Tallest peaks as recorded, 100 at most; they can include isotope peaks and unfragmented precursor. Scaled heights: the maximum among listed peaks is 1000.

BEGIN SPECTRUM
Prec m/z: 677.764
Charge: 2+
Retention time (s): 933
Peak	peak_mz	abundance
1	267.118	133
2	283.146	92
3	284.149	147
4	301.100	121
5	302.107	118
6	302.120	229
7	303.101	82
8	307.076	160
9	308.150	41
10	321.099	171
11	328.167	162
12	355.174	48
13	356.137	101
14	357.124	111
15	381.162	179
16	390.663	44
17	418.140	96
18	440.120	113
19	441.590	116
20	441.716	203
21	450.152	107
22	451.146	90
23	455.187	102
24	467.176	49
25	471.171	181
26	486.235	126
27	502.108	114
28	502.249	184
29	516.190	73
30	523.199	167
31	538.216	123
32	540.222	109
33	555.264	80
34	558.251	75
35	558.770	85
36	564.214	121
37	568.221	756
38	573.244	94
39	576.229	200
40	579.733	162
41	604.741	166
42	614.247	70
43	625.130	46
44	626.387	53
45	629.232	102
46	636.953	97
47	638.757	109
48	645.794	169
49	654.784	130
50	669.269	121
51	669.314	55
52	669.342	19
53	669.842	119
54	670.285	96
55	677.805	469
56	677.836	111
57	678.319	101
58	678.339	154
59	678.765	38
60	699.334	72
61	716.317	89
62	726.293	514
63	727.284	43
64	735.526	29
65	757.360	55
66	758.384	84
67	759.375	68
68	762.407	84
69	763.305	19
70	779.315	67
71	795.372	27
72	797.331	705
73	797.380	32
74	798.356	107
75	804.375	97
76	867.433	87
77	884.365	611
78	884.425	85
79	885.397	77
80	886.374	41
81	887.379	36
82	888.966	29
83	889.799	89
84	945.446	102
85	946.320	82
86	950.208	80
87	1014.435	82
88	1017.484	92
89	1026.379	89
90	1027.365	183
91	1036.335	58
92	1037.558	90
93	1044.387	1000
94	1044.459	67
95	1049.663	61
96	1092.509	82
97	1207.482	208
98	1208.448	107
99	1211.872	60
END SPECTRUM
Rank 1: FYC(+57.02)SAGTTC(+57.02)C(+57.02)K
P(correct): 99%
Could also be: nothing close
Modified residues: carbamidomethylation on C3, carbamidomethylation on C9 and carbamidomethylation on C10
Elemental formula: C55H83N15O19S3
Calculated mass: 1353.5152 Da
Intensity explained: 34%
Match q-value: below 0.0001
From protein: Progranulin-like (LOC116066875, A0A8D0D714)
Neutral mass: 1353.513 Da
Residues the ladder does not order: F1-Y2, C9-K11
Peaks accounted for:
- 283.146: a2
- 450.152: y3-NH3
- 467.176: y3
- 471.171: b3
- 568.221: y4
- 629.232: b5
- 669.269: y5
- 726.293: y6
- 779.315: y7-H2O
- 797.331: y7
- 884.365: y8
- 1026.379: y9-H2O
- 1027.365: y9-NH3
- 1044.387: y9

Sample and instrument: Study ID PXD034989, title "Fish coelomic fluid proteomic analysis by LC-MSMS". Cleavage enzyme: trypsin. Measurements were performed with timsTOF Pro as the instrument.